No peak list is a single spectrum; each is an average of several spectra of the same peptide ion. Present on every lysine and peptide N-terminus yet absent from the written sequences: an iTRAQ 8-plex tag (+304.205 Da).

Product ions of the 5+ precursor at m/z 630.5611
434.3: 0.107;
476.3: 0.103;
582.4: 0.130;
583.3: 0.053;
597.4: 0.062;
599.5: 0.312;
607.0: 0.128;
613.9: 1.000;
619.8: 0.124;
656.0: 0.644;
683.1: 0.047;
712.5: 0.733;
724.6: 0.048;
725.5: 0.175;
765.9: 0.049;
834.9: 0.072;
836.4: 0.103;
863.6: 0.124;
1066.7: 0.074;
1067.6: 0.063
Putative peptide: EYQIIDMLIGPTLKDEVMK [0.90]
Modifications: only the fixed ones; Calculated monoisotopic mass: 3147.7692 Da; Share of listed intensity explained: 88%; Backbone bonds with an ion: 10 of 18; Source protein: Small ribosomal subunit protein uS5x (RPS2C, P49688); Stretches of unproven order: P11-V17, M18-K19
Matched peaks: b1 434.3, b5^2+ 476.3, y2 582.4, y2 isotope 583.3, b2 597.4, b7^2+ 599.5, y11^3+ 613.9, b8^2+ 656.0, b9^2+ 712.5, b3 725.5, y9^2+ 834.9, y10^2+ 863.6, b6 1066.7, b6 isotope 1067.6

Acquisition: Sampled organism(s): Arabidopsis thaliana. Fragmentation mode: CID. Fragment masses are of low resolution, good to about 0.5 m/z.